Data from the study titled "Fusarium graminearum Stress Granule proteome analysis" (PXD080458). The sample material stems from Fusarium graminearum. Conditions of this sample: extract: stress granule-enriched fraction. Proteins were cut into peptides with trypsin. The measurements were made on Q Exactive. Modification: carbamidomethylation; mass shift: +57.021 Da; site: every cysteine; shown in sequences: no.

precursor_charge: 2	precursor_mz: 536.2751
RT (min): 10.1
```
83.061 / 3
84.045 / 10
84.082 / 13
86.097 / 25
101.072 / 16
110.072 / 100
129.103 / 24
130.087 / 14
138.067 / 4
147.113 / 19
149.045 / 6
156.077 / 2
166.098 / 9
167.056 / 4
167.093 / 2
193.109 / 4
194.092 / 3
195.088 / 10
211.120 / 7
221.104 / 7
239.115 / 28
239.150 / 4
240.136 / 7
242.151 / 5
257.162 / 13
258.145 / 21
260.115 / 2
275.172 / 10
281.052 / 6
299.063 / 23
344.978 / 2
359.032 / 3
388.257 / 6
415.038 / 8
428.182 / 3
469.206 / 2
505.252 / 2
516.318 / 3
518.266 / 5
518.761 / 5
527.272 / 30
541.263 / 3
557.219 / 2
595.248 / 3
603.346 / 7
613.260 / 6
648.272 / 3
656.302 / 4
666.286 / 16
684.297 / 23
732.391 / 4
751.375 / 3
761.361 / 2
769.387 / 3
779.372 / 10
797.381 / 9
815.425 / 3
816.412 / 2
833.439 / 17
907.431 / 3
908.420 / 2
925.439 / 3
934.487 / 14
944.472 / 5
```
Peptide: HTTESGALQK (near certain, 99%)
Modifications: none | Molecular formula: C44H74N14O17 | Monoisotopic mass: 1070.5356 Da | Intensity explained: 78% | Cleavages seen: 9 of 9 | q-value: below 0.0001 | From protein: Pre-rRNA-processing protein PNO1 (PNO1, Q4IN63) | Taxon: Gibberella zeae | Measured neutral mass: 1070.536 Da
Fragment assignments:
```
83.061 / 3 (none)
84.045 / 10 (imm E-H2O)
84.082 / 13 (imm K-NH3)
86.097 / 25 (imm L/I)
101.072 / 16 (imm Q)
110.072 / 100 (imm H)
129.103 / 24 (y1-H2O)
130.087 / 14 (y1-NH3)
138.067 / 4 (none)
147.113 / 19 (y1)
149.045 / 6 (none)
156.077 / 2 (none)
166.098 / 9 (none)
167.056 / 4 (none)
167.093 / 2 (none)
193.109 / 4 (none)
194.092 / 3 (none)
195.088 / 10 (none)
211.120 / 7 (a2)
221.104 / 7 (b2-H2O)
239.115 / 28 (b2)
239.150 / 4 (none)
240.136 / 7 (none)
242.151 / 5 (LQ internal)
257.162 / 13 (y2-H2O)
258.145 / 21 (y2-NH3)
260.115 / 2 (none)
275.172 / 10 (y2)
281.052 / 6 (none)
299.063 / 23 (none)
344.978 / 2 (none)
359.032 / 3 (none)
388.257 / 6 (y3)
415.038 / 8 (none)
428.182 / 3 (none)
469.206 / 2 (b4)
505.252 / 2 (none)
516.318 / 3 (y5)
518.266 / 5 (none)
518.761 / 5 (none)
527.272 / 30 (precursor-H2O++)
541.263 / 3 (none)
557.219 / 2 (none)
595.248 / 3 (b6-H2O)
603.346 / 7 (y6)
613.260 / 6 (b6)
648.272 / 3 (none)
656.302 / 4 (a7)
666.286 / 16 (b7-H2O)
684.297 / 23 (b7)
732.391 / 4 (y7)
751.375 / 3 (none)
761.361 / 2 (none)
769.387 / 3 (a8)
779.372 / 10 (b8-H2O)
797.381 / 9 (b8)
815.425 / 3 (y8-H2O)
816.412 / 2 (y8-NH3)
833.439 / 17 (y8)
907.431 / 3 (b9-H2O)
908.420 / 2 (b9-NH3)
925.439 / 3 (b9)
934.487 / 14 (y9)
944.472 / 5 (none)
```